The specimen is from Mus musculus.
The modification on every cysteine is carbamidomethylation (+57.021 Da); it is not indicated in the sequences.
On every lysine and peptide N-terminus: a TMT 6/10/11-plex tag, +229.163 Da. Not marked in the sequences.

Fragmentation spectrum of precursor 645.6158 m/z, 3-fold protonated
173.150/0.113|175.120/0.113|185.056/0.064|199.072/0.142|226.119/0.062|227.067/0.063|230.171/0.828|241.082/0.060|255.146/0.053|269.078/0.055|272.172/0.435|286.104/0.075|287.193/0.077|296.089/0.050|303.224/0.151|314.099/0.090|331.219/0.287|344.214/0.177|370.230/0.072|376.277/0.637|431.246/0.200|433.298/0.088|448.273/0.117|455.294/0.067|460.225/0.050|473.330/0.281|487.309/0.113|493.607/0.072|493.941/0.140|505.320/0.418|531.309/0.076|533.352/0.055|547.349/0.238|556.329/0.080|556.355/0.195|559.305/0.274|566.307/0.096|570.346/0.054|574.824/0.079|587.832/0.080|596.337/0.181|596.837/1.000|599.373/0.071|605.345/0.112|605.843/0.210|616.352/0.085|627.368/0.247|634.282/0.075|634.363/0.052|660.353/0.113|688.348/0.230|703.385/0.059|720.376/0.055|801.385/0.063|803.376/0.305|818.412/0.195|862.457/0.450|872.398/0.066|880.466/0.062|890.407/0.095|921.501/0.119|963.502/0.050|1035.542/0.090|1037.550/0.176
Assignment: NSQEDSEDS[Phospho]EEK
Estimated confidence: almost certain
Modifications: phosphorylation on S9; Formula: C68[13C]8H122N17[15N]2O37P; Error: +3.1 ppm; Matched intensity: 37%; Bonds covered: 9 of 11; From protein: Nuclear ubiquitous casein and cyclin-dependent kinase substrate 1 (Nucks1, Q80XU3)
Peak identities: 230.171 intact tag, 376.277 y1, 505.320 y2, 803.376 b5, 559.305 b3, 688.348 b4, 431.246 b2, 818.412 y5-H3PO4, 344.214 b1, 660.353 a4, 487.309 y2-H2O, 890.407 b6, 616.352 y3-H2O, 531.309 a3, 872.398 b6-H2O, 703.385 y4-H3PO4, 634.363 y3